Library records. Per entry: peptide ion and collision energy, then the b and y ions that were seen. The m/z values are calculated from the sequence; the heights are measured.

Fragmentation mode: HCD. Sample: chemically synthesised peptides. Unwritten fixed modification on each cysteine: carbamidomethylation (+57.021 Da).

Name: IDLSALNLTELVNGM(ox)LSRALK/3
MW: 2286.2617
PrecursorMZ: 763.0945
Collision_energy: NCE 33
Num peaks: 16
147.113 277 y1
229.118 999 b2
500.271 193 b5
724.401 383 y13++
780.943 228 y14++
837.964 440 y15++
891.508 251 y8
894.506 715 y16++
930.025 651 y17++
941.530 362 b9
973.541 826 y18++
1005.551 306 y9
1030.083 323 y19++
1087.596 545 y20++
1104.619 306 y10
1346.746 254 y12

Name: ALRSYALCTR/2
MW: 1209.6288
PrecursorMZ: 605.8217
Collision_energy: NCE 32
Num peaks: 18
175.119 604 y1
185.128 232 b2
276.167 120 y2
341.230 297 b3
388.227 42 b7++
428.262 69 b4
436.197 175 y3
513.761 182 y8++
549.281 236 y4
570.303 98 y9++
591.325 153 b5
620.318 382 y5
662.362 230 b6
775.446 577 b7
783.382 352 y6
870.414 999 y7
935.477 222 b8
1036.524 152 b9

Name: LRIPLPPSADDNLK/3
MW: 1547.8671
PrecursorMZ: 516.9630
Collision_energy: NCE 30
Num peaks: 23
147.113 49 y1
192.142 4 b3++
240.668 61 b4++
260.197 12 y2
270.192 28 b2
297.210 15 b5++
345.737 70 b6++
374.240 35 y3
383.277 143 b3
394.263 14 b7++
430.211 127 y8++
437.779 6 b8++
478.738 575 y9++
480.329 45 b4
489.267 46 y4
593.413 999 b5
604.294 28 y5
645.346 3 b12++
675.331 44 y6
690.466 12 b6
762.363 102 y7
859.416 395 y8
956.468 46 y9

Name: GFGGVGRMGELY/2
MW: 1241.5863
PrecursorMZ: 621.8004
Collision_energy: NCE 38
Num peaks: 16
182.081 540 y1
205.097 195 b2
262.119 119 b3
295.165 164 y2
316.169 60 b7++
319.140 81 b4
631.331 73 b7
762.372 36 b8
768.371 35 y6
819.393 69 b9
825.392 588 y7
924.461 170 y8
948.436 582 b10
981.482 201 y9
1038.504 999 y10
1061.520 92 b11

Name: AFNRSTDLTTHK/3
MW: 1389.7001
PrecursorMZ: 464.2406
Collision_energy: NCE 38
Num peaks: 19
147.113 314 y1
219.113 190 b2
243.637 43 y4++
245.132 26 b4++
284.172 887 y2
300.179 34 y5++
385.219 356 y3
486.267 581 y4
489.257 102 b4
529.783 51 y9++
576.289 74 b5
586.805 340 y10++
599.351 278 y5
660.339 288 y11++
714.378 149 y6
792.363 999 b7
815.426 37 y7
902.458 71 y8
905.448 36 b8

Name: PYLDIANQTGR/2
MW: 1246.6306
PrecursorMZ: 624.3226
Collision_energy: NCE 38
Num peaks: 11
175.119 999 y1
261.123 668 b2
374.207 248 b3
489.234 433 b4
575.290 261 y5
646.327 381 y6
759.411 616 y7
787.398 189 b7
874.438 957 y8
987.522 878 y9
1150.585 477 y10

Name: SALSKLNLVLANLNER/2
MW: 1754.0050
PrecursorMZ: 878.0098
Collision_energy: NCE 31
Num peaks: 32
159.076 167 b2
175.119 192 y1
272.160 366 b3
304.162 53 y2
359.193 406 b4
418.204 117 y3
487.287 184 b5
521.306 17 y9++
531.289 94 y4
600.372 548 b6
645.331 303 y5
698.917 224 y12++
714.414 199 b7
716.369 633 y6
742.433 211 y13++
790.954 26 b15++
798.975 97 y14++
827.499 199 b8
829.453 999 y7
834.494 18 y15++
926.567 121 b9
928.521 835 y8
1039.651 62 b10
1041.605 399 y9
1110.688 30 b11
1155.648 979 y10
1224.731 13 b12
1268.732 787 y11
1337.815 8 b13
1396.827 102 y12
1483.859 106 y13
1596.943 10 y14

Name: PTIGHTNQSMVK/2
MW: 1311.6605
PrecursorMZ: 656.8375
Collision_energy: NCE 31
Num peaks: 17
147.113 752 y1
199.108 430 b2
246.181 377 y2
468.730 481 b9++
472.735 291 y8++
501.245 258 y9++
506.272 130 b5
557.787 528 y10++
608.311 514 y11++
706.355 148 y6
807.403 648 y7
936.453 123 b9
944.462 448 y8
1001.483 999 y9
1067.494 328 b10
1114.567 362 y10
1166.562 275 b11